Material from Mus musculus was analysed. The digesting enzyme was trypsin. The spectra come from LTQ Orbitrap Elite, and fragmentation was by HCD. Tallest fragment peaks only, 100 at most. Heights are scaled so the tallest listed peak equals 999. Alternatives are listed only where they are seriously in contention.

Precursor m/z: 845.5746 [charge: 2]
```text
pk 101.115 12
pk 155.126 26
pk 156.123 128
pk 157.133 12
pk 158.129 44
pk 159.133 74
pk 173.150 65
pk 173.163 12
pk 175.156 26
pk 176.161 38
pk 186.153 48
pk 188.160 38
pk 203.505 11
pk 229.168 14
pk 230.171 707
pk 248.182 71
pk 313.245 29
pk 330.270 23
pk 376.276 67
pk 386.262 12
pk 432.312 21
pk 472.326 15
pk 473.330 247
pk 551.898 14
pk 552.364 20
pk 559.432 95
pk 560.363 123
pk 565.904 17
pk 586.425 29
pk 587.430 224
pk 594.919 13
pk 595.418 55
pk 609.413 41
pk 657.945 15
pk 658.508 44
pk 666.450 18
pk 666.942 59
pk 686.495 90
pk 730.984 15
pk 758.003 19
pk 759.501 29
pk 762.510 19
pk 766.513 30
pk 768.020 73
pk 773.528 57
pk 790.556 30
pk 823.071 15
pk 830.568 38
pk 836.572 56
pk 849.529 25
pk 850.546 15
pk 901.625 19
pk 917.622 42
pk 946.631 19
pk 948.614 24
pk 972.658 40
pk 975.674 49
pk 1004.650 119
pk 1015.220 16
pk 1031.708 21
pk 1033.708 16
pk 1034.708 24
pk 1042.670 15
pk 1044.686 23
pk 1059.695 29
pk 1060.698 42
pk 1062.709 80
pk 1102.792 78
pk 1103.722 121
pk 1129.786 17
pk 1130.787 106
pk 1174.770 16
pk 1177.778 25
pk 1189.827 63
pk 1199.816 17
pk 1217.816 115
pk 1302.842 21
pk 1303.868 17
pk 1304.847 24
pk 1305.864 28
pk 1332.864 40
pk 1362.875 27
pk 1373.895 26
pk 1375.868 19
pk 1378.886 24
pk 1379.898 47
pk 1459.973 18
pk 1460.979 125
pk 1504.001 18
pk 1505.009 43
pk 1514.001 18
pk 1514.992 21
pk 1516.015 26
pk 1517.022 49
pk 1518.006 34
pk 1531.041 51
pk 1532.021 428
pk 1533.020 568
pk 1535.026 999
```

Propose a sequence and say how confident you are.
1. [TMT6plex]-K[TMT6plex]VSK[TMT6plex]SPK[TMT6plex] - firm, 99%

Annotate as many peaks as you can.
| m/z | ion |
|---|---|
| 376.28 | y1 |
| 473.33 | y2 |
| 560.36 | y3 |
| 917.62 | y4 |
| 1004.65 | y5 |
| 1103.72 | y6 |
| 552.36 | y6 2+ |
| 587.43 | b1 |
| 686.50 | b2 |
| 773.53 | b3 |
| 1130.79 | b4 |
| 565.90 | b4 2+ |
| 1217.82 | b5 |
| 609.41 | b5 2+ |
| 657.95 | b6 2+ |
| 1199.82 | b5-H2O |
| 559.43 | a1 |
| 658.51 | a2 |
| 1102.79 | a4 |
| 1189.83 | a5 |
| 836.57 | p-H2O 2+ |
| 230.17 | tag ion |